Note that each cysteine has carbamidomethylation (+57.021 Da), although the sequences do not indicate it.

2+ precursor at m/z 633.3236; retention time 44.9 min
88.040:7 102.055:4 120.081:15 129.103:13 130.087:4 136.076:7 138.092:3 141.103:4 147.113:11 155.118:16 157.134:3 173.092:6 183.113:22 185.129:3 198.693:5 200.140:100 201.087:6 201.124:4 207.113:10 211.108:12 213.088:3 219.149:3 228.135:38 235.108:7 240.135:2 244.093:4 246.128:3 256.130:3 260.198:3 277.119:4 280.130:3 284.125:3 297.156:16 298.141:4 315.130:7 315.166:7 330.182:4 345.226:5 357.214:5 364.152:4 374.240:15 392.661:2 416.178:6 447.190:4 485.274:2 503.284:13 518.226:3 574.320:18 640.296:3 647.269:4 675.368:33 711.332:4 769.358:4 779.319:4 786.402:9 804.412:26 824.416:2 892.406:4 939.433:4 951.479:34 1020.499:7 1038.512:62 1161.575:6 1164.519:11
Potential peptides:
1. NLSFETAENIK	0.99
PTMs: none
Precursor error: +2.1 ppm
Explained intensity: 81%
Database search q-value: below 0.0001
Neutral mass: 1264.633 Da
Marked peaks:
mz,ion
200.14,a2
1038.51,y9
228.14,b2
951.48,y8
675.37,y6
804.41,y7
183.11,internal-LS-18
574.32,y5
297.16,b3-18
374.24,y3
120.08,imm. F
129.10,y1-18
503.28,y4
211.11,b2-17
147.11,y1
207.11,internal-SF-28
786.40,y7-18
1020.50,y9-18
235.11,internal-SF
315.13,internal-AEN
315.17,b3
173.09,internal-TA
416.18,internal-TAEN
201.09,internal-AE
357.21,y3-17
277.12,internal-FE
244.09,internal-EN
130.09,y1-17
102.06,imm. E
892.41,b8
298.14,b3-17
364.15,internal-SFE
201.12,internal-LS
260.20,y2
485.27,y4-18

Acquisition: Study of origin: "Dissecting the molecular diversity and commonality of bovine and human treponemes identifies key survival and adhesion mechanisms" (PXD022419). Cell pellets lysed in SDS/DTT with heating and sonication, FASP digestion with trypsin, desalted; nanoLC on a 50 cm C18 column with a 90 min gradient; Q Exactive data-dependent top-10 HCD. The sample: organism: Treponema phagedenis; material: cell pellet. Proteins were proteolysed with trypsin. Which instrument? Q Exactive.